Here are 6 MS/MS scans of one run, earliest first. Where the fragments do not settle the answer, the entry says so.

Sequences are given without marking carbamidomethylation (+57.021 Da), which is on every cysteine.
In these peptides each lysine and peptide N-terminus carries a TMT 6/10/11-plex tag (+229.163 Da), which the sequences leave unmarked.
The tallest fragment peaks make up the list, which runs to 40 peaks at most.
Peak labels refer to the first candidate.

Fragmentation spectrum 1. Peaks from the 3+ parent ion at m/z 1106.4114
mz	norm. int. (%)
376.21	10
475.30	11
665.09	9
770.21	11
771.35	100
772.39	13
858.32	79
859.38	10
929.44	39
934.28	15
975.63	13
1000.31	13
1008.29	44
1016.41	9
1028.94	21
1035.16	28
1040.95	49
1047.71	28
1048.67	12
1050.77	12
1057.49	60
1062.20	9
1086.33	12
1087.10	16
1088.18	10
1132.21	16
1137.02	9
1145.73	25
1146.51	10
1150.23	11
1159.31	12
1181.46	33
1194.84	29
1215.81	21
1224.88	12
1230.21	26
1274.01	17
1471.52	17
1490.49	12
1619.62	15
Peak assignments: 376.21 y1 +K, 475.30 y2 +V, 771.35 y5 +PAQ, 858.32 y6 +S, 929.44 y7 +A, 1000.31 y8 +A, 1490.49 b9, 1159.31 b16²⁺, 1194.84 b17²⁺ +A, 1230.21 b18²⁺ +A, 1274.01 b19²⁺ +S, 1150.23 b16-H2O²⁺, 1145.73 b17-H3PO4²⁺, 1181.46 b18-H3PO4²⁺, 1224.88 b19-H3PO4²⁺, 1471.52 b23²⁺ or y23-H2O²⁺, 772.39 y5 iso1, 859.38 y6 iso1
Best candidate: QEDS[+79.9663]ES[+79.9663]S[+79.9663]EEESDS[+79.9663]EEAAASPAQVK - 20% or QEDS[+79.9663]ES[+79.9663]S[+79.9663]EEES[+79.9663]DSEEAAASPAQVK - 20% or QEDS[+79.9663]ES[+79.9663]SEEES[+79.9663]DS[+79.9663]EEAAASPAQVK - 15% or QEDS[+79.9663]ESS[+79.9663]EEES[+79.9663]DS[+79.9663]EEAAASPAQVK - 15%

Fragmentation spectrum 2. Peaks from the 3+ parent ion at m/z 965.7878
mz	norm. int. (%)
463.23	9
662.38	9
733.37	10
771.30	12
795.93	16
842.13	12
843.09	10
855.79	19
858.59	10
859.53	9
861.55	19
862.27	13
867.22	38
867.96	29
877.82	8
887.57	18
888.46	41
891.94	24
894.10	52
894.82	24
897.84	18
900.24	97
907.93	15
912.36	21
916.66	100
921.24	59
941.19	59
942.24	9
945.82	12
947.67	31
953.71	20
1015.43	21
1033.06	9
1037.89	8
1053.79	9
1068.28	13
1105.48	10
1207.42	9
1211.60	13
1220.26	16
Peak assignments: 463.23 y2 +SK, 662.38 y4 +QA, 733.37 y5 +A, 862.27 y6 +E, 1105.48 y8 +EN, 900.24 y14²⁺, 771.30 b5, 858.59 b6 +S, 912.36 b7-NH3, 795.93 b13-H3PO4²⁺, 1068.28 b18-H3PO4²⁺, 1220.26 y21-H3PO4²⁺ or y20²⁺
Best candidate: QPSNDSAS[+79.9663]VELNHTENEAQASK with an M+1 precursor - 65% or QPSNDS[+79.9663]ASVELNHTENEAQASK with an M+1 precursor - 15% or QPSNDSASVELNHT[+79.9663]ENEAQASK with an M+1 precursor - 10%

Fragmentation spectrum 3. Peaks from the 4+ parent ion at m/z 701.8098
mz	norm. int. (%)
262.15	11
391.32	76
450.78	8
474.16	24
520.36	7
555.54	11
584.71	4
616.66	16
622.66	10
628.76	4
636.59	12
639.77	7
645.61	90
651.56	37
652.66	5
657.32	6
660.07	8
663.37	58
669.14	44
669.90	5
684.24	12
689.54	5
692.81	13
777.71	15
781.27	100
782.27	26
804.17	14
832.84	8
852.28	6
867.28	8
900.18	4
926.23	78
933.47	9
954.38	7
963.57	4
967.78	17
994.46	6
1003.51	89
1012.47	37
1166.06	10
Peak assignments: 262.15 y2 +SR, 474.16 y4 +PD, 781.27 y7 +PPI, 391.32 y7²⁺, 852.28 y8 +A, 804.17 b12²⁺, 832.84 b13²⁺ +G, 933.47 b15²⁺ +SN, 1012.47 b17²⁺ +SA, 1166.06 b20²⁺ +PPI, 900.18 b5-H3PO4, 450.78 b5-H3PO4²⁺, 867.28 b14-H2O²⁺, 967.78 b16-H2O²⁺, 963.57 b17-H3PO4²⁺, 1003.51 b17-H2O²⁺, 684.24 y6 or y14²⁺, 782.27 y7 iso1
Best candidate: S[+79.9663]RS[+79.9663]PT[+79.9663]PPSSAGLGSNSAPPIPDSR - 25% or SRS[+79.9663]PT[+79.9663]PPSS[+79.9663]AGLGSNSAPPIPDSR - 15% or SRS[+79.9663]PT[+79.9663]PPS[+79.9663]SAGLGSNSAPPIPDSR - 10% or SRS[+79.9663]PTPPS[+79.9663]S[+79.9663]AGLGSNSAPPIPDSR - 5%

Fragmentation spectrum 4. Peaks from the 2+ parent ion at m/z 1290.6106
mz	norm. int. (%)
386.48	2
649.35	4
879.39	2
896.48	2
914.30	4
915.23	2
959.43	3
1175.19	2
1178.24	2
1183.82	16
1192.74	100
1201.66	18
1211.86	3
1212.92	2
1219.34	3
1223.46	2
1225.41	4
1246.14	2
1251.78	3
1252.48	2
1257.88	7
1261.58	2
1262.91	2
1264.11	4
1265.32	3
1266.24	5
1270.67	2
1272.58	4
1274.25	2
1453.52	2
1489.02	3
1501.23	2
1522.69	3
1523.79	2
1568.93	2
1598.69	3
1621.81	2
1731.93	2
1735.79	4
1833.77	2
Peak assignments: 1735.79 y15, 959.43 b6, 1270.67 b9 +VIV, 896.48 y8-H3PO4, 1522.69 y14-H3PO4, 649.35 b4-H3PO4, 1252.48 b9-H2O, 1568.93 b12-NH3, 1523.79 y14-H3PO4 iso1
Best candidate: RPPS[+79.9663]PDVIVLSDNEQPSS[+79.9663]PR with an M+1 precursor - 60% or RPPS[+79.9663]PDVIVLSDNEQPS[+79.9663]SPR with an M+1 precursor - 15% or RPPS[+79.9663]PDVIVLS[+79.9663]DNEQPSSPR with an M+1 precursor - 10%

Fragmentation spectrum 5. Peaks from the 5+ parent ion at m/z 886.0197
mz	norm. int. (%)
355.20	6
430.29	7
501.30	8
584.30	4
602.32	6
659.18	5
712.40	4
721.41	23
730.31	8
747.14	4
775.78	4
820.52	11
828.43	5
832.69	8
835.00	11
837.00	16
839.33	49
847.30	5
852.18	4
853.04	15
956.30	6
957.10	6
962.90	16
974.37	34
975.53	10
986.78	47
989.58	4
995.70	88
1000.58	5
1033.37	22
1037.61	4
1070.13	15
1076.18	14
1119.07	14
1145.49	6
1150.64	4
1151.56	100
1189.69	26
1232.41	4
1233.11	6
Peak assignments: 820.52 y14²⁺, 839.33 y22³⁺, 995.70 y26³⁺, 1189.69 y31³⁺, 430.29 b2 +EA, 501.30 b3 +A, 602.32 b4 +T, 730.31 b5 +Q, 974.37 b7 +ED, 721.41 b11²⁺, 1150.64 y10-H2O, 584.30 b4-H2O, 956.30 b7-H2O, 1033.37 y27³⁺ or y17²⁺, 1076.18 y28³⁺ or y18²⁺, 1119.07 y29³⁺ or b28³⁺, 1151.56 y30³⁺ or y10-NH3, 975.53 b7 iso1
Best candidate: EAATQEDPEQLPELEAHGVSES[+79.9663]EGEERPVAEEEILLR with an M+1 precursor - 45% or EAATQEDPEQLPELEAHGVS[+79.9663]ESEGEERPVAEEEILLR with an M+1 precursor - 40%

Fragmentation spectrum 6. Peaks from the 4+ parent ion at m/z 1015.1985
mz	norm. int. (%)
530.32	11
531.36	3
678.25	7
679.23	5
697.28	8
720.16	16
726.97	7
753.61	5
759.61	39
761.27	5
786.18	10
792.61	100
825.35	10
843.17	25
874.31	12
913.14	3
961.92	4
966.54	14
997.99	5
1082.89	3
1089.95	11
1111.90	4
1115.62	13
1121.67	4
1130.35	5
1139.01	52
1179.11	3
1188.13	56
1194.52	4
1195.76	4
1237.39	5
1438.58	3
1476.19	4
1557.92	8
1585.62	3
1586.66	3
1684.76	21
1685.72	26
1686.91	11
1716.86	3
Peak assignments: 530.32 y3 +PGK, 697.28 y4 +S[+79.9663], 913.14 y11²⁺, 997.99 y13²⁺ +GL, 1139.01 y15²⁺ +S[+79.9663]D, 825.35 y17³⁺ +VP, 874.31 y18³⁺ +F, 678.25 b4, 1194.52 b9, 1438.58 b11 +DE, 1585.62 b12 +F, 1684.76 b13 +V, 1089.95 y15-H3PO4²⁺, 726.97 y15-H3PO4³⁺, 786.18 y16-H2O³⁺, 761.27 b5-H2O, 759.61 y15³⁺ or y16-H3PO4³⁺, 531.36 y3 iso1, 1685.72 b13 iso1
Best candidate: AS[+79.9663]PITNDGEDEFVPS[+79.9663]DGLDKDEYTFS[+79.9663]PGK - 75%

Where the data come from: Taxon: Homo sapiens. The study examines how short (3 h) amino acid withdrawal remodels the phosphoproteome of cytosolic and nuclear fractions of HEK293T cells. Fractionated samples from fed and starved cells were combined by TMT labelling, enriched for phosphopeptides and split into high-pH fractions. The sample was digested using trypsin. Tandem mass spectra were obtained on Orbitrap Fusion Lumos by means of CID fragmentation. Fragment m/z values are accurate only to about 0.5.